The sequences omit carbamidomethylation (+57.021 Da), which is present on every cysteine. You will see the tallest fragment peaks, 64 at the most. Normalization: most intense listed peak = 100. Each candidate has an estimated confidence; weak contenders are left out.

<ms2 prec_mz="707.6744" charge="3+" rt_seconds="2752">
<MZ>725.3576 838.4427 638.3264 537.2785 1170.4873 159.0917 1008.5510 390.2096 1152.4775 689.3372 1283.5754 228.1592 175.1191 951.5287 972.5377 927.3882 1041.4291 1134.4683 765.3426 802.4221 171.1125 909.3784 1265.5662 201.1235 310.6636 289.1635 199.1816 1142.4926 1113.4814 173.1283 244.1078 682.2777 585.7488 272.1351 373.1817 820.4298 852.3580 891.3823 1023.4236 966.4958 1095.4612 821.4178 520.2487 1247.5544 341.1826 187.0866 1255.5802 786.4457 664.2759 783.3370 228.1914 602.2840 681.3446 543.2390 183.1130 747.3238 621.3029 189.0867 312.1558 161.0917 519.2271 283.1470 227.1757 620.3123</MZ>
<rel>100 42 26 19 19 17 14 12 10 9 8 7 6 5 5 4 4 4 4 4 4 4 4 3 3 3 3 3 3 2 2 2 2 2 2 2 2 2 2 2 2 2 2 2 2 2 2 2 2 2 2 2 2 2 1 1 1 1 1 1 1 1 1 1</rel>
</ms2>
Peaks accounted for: imm(W) = 159.0917; int ST-CO = 161.0917; b2 = 171.1125; int IS-CO = 173.1283; y1 = 175.1191; int IS-H2O = 183.1130; int ST = 189.0867; int LI-CO = 199.1816; int IS = 201.1235; int LI = 227.1757; int GW = 244.1078; y2-NH3 = 272.1351; y2 = 289.1635; y5-H2O²⁺ = 310.6636; b4-H2O = 341.1826; y3-NH3 = 373.1817; y3 = 390.2096; b5 = 519.2271; y4-NH3 = 520.2487; y4 = 537.2785; y5-H2O = 620.3123; y5-NH3 = 621.3029; y5 = 638.3264; b6-H2O = 664.2759; y6 = 725.3576; b7 = 783.3370; y7-H2O = 820.4298; y7-NH3 = 821.4178; y7 = 838.4427; b8-H2O = 852.3580; b9-H2O = 909.3784; b9 = 927.3882; y8 = 951.5287; y9 = 1008.5510; b10-H2O = 1095.4612; b10 = 1113.4814; a11 = 1142.4926; b11-H2O = 1152.4775; b11 = 1170.4873; a12 = 1255.5802; b12-H2O = 1265.5662; b12 = 1283.5754
Call: LGSTCYTSGWGLISTFTNR
Est. probability: 0.99
Mods: only the fixed ones; Monoisotopic mass: 2119.9997 Da; Backbone bonds with an ion: 13 of 18; Observed mass: 2120.001 Da

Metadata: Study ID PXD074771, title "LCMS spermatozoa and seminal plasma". Taxon: Equus caballus. Recorded for this sample: material: seminal plasma. The digestion used trypsin. The fragmentation method was HCD, and the measurements were made on Q Exactive HF.